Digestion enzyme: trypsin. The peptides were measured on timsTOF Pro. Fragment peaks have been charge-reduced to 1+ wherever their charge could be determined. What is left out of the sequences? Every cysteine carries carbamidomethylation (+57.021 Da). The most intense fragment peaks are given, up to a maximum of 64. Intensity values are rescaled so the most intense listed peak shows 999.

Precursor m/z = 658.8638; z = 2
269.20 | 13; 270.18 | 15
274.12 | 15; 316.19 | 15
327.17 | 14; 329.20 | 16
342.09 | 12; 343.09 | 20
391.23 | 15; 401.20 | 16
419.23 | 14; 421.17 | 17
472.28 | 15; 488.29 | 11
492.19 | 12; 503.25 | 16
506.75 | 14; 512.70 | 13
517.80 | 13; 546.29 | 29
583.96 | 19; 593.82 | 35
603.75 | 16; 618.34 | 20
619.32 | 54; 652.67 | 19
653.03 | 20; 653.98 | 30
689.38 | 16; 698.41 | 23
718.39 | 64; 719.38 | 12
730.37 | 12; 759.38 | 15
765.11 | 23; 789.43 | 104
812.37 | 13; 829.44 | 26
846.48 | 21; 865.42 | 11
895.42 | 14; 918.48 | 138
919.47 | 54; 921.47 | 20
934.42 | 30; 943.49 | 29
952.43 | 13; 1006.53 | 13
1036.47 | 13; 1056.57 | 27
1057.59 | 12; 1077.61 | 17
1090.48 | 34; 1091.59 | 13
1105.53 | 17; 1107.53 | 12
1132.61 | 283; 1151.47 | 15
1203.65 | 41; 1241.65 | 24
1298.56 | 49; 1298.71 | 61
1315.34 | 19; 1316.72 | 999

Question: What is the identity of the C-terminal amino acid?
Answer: Lysine [K].

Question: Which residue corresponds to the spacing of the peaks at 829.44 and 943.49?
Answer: Measured gap 114.05 versus residue mass 114.04: a match to asparagine (N).

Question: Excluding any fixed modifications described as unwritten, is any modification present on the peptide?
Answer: Yes. Mods: hydroxyisobutyrylation on K3.

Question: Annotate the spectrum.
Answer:
* 488.29 = y4
* 619.32 = y5
* 718.39 = y6
* 789.43 = y7
* 918.48 = y8
* 1132.61 = y9
* 1203.65 = y10
* 698.41 = b6
* 829.44 = b7
* 943.49 = b8
* 1056.57 = b9
* 593.82 = y10-NH3 2+
* 1316.72 = prec

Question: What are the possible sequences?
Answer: IAK[hydroxyisobutyryl]EAVMNINK, 0.90

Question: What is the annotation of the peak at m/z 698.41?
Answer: m/z: 698.41 | Ion: b6 | Description: the first 6 residues (IAKEAV), charge 1+

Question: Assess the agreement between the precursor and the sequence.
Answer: Taking 658.8658 as the calculated m/z, the error equals -3.0 ppm.